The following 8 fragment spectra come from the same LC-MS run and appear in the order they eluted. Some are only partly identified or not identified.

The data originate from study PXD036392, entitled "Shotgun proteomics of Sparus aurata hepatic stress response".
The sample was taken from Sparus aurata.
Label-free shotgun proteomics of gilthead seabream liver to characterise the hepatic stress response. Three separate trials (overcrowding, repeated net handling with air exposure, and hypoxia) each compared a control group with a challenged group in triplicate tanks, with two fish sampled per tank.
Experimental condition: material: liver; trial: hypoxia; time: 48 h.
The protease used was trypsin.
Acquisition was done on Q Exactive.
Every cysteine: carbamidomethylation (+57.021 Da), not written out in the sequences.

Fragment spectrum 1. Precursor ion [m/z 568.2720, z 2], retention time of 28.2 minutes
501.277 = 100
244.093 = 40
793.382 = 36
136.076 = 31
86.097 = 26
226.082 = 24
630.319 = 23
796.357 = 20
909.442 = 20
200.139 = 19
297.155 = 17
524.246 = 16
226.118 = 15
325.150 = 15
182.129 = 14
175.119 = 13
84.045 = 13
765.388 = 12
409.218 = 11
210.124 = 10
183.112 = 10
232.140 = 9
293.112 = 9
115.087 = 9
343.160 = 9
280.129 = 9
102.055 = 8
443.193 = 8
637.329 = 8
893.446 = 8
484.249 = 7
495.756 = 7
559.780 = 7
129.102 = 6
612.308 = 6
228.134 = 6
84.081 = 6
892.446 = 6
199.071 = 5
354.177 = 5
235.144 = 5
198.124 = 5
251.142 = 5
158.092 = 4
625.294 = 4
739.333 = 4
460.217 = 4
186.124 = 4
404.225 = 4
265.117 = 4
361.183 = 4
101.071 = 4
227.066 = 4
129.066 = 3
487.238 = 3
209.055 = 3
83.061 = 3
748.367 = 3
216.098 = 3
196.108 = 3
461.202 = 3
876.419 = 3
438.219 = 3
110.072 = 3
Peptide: ENVYEPATGR [0.99]
Calculated monoisotopic mass: 1134.5306 Da; Explained intensity: 53%; Cleavages seen: 7 of 9
Ions assigned:
y1 175.12
y2 232.14
y4 404.23
y5 501.28
y5^2 251.14
y6 630.32
y7 793.38
y8 892.45
b2 244.09
b3 343.16
y1-17 158.09
y5-17 484.25
y6-18 612.31
y8-17^2 438.22
b2-18 226.08
b2-17 227.07
b3-18 325.15
a1 102.06
a2 216.10
internal-YE-28 265.12
internal-YE 293.11
internal-YEPA 461.20
imm. E-18 84.05
imm. Y 136.08
Likely also present: QVIGNTYEGR (2+, m/z 568.79): b2 228.13, y3 361.18, y4 524.25, y5 625.29, y6 739.33, y7 796.36, y8 909.44

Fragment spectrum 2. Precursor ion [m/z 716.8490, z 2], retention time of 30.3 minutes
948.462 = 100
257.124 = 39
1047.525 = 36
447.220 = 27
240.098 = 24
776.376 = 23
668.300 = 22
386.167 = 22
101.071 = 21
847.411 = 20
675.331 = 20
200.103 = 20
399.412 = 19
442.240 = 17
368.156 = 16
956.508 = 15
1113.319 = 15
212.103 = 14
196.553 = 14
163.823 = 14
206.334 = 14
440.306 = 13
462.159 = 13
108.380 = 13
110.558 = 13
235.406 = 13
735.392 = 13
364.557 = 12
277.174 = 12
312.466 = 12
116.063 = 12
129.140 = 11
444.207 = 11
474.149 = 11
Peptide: EGAQVTATDINGEK [0.90]
Calculated monoisotopic mass: 1431.6842 Da; Explained intensity: 56%; Cleavages seen: 6 of 13
Ions assigned:
y4 447.22
y6 675.33
y7 776.38
y8 847.41
y9 948.46
y10 1047.53
b4 386.17
b3-18 240.10
b4-18 368.16
internal-AQ 200.10
internal-GAQ 257.12
internal-TDIN 444.21
imm. Q 101.07

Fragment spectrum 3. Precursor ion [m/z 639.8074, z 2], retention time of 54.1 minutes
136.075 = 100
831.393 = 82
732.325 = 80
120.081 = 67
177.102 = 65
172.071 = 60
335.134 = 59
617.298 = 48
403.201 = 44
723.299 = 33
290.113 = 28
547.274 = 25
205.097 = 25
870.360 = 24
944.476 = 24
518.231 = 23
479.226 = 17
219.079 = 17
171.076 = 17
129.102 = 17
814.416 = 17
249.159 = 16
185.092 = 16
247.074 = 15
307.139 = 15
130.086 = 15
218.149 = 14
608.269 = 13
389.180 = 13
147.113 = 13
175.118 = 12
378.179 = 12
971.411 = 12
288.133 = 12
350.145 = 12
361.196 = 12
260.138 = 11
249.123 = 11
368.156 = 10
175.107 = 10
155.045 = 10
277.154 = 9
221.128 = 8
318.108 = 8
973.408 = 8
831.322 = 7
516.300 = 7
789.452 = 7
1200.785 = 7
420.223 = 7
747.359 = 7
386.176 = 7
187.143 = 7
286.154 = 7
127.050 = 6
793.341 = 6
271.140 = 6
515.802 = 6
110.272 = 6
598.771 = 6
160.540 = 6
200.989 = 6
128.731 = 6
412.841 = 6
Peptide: GNYLVDVDNNR [0.99]
Calculated monoisotopic mass: 1277.6000 Da; Explained intensity: 47%; Cleavages seen: 8 of 10
Ions assigned:
y1 175.12
y3 403.20
y4 518.23
y5 617.30
y6 732.33
y7 831.39
y8 944.48
b2 172.07
b3 335.13
y3-17 386.18
b2-17 155.05
b3-17 318.11
a3 307.14
internal-YL-28 249.16
internal-YL 277.15
imm. Y 136.08
Likely also present: GFTTFDETCAK (2+, m/z 638.78): y1 147.11, b2 205.10, y2 218.15, y3 378.18, y4 479.23, y5 608.27, y6 723.30, y7 870.36, y8 971.41

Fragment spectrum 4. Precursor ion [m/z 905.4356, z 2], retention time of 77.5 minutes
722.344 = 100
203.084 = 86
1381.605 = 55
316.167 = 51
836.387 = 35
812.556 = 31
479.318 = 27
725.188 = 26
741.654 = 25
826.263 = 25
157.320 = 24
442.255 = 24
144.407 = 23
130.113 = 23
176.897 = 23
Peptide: AMLLGATGCVNPSNYNK [0.90]
Calculated monoisotopic mass: 1808.8549 Da; Explained intensity: 57%; Cleavages seen: 5 of 16
Ions assigned:
y6 722.34
y7 836.39
y13 1381.61
b2 203.08
b3 316.17

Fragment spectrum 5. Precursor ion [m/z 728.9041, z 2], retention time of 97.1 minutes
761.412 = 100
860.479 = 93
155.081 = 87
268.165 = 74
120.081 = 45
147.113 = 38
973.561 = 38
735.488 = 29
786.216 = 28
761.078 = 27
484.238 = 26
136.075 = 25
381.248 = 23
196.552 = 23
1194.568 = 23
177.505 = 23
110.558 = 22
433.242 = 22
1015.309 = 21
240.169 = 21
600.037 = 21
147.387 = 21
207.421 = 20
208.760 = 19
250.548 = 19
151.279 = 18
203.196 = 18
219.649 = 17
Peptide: TDPGLLVTNLASGAK [0.90]
Calculated monoisotopic mass: 1455.7933 Da; Explained intensity: 44%; Cleavages seen: 5 of 14
Ions assigned:
y1 147.11
y5 433.24
y8 761.41
y9 860.48
y10 973.56
b5 484.24
internal-PGL 268.17
internal-PGLL 381.25

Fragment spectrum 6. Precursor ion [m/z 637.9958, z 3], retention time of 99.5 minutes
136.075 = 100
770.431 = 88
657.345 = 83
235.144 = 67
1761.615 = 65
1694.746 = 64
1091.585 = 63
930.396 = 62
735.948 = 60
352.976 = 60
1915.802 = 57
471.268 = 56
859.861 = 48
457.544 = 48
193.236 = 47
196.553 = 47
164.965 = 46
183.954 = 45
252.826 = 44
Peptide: FTDVGHDSALVIWQAPR [0.90]
Calculated monoisotopic mass: 1910.9639 Da; Explained intensity: 25%; Cleavages seen: 4 of 16
Ions assigned:
y4 471.27
y5 657.35
y6 770.43
b9 930.40

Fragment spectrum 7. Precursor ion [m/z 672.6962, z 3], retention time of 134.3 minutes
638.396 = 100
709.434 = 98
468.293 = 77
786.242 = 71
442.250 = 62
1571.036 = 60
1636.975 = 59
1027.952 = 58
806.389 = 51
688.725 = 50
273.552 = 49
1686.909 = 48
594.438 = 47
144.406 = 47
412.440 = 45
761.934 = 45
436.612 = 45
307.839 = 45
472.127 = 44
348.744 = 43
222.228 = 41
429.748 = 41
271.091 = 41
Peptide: GSLSGFISGDTVSVAGLPVPR [0.60]
Ions assigned:
y4 468.29
y6 638.40
y7 709.43
b9 806.39

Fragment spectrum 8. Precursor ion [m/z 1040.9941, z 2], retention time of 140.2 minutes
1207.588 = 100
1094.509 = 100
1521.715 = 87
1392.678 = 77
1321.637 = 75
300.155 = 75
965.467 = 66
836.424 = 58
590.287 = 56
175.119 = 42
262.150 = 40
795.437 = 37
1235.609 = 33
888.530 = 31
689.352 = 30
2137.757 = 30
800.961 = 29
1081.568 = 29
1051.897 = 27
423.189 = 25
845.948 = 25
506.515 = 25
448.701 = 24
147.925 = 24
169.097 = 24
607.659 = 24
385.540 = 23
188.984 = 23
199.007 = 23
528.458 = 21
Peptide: LADLM[Oxidation]EANLEEFVQAESR [0.99]
Calculated monoisotopic mass: 2079.9783 Da; Explained intensity: 63%; Cleavages seen: 12 of 17
Ions assigned:
y1 175.12
y2 262.15
y5 590.29
y6 689.35
y7 836.42
y8 965.47
y9 1094.51
y10 1207.59
y11 1321.64
y12 1392.68
y13 1521.72
b3 300.16